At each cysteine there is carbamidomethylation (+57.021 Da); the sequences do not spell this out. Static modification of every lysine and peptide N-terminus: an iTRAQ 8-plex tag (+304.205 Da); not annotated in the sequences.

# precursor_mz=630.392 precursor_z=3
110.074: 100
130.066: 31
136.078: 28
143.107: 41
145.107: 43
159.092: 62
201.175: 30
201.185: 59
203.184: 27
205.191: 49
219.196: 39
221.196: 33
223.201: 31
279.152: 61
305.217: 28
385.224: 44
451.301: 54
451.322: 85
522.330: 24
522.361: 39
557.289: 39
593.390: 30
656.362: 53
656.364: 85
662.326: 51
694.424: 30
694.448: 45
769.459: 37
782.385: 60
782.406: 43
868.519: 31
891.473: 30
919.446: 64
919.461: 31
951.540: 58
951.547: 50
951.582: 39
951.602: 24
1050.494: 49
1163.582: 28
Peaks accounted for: y1 +K = 451.322, y2 +A = 522.361, y3 +A = 593.390, y4 +T = 694.448, b2 +HD = 557.289, b2++ = 279.152, b3 +V = 656.364, b4 +I = 769.459, b4++ = 385.224, b5 +V = 868.519, b6-H2O = 951.547, imm H = 110.074
First choice: HDVIVTIITAAK (99%)
PTMs: only the fixed ones
Theoretical neutral mass: 1888.1607 Da
Explained intensity: 36%
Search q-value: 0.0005
Source protein: PDS5 cohesin associated factor A (PDS5A, A0ABI7Y9Q0)
Location: 378-389
Protein's organism: Felis catus
Residues the ladder does not order: H1-D2, T6-I8

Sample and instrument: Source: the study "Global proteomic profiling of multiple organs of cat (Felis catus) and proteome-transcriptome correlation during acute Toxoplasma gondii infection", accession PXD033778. organism=Felis catus. Recorded for this sample: time: 7 days post-infection. The protein sample was treated with trypsin for digestion. Measured on TripleTOF 5600.